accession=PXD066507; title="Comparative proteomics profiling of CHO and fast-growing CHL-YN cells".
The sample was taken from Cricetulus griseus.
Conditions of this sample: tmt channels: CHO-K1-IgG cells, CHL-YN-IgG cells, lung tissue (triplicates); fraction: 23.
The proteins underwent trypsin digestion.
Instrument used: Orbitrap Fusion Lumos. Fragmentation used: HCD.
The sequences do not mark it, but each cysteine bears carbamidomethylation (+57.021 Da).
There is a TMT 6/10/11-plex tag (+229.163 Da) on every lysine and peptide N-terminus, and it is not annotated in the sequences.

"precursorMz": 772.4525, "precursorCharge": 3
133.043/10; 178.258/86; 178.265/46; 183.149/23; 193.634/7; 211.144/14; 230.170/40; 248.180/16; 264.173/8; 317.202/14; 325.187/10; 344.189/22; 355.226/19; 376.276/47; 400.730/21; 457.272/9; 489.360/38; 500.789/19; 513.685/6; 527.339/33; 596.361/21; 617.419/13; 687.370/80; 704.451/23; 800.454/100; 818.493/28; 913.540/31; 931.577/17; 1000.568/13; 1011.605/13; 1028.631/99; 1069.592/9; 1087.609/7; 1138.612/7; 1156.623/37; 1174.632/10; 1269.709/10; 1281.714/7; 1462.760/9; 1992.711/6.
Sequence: SPLCLLSSSLPLNSQLK
Certainty: almost certain
Precursor mass error: +0.9 ppm; Share of listed intensity explained: 70%; Bonds covered: 15 of 16; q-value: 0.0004; Species: Cricetulus griseus; Order not fixed by the main ion series: P2-L3
Assigned peaks: 133.043 (Imm-C(cam)), 183.149 (int PL-CO), 211.144 (int PL), 230.170 (intact tag), 317.202 (b1), 325.187 (int PLN), 376.276 (y1), 489.360 (y2), 527.339 (b3), 617.419 (y3), 687.370 (b4), 704.451 (y4), 800.454 (b5), 818.493 (y5), 913.540 (b6), 931.577 (y6), 1000.568 (b7), 1011.605 (y7-NH3), 1028.631 (y7), 1069.592 (b8-H2O), 1087.609 (b8), 1156.623 (b9-H2O), 1174.632 (b9), 1269.709 (b10-H2O)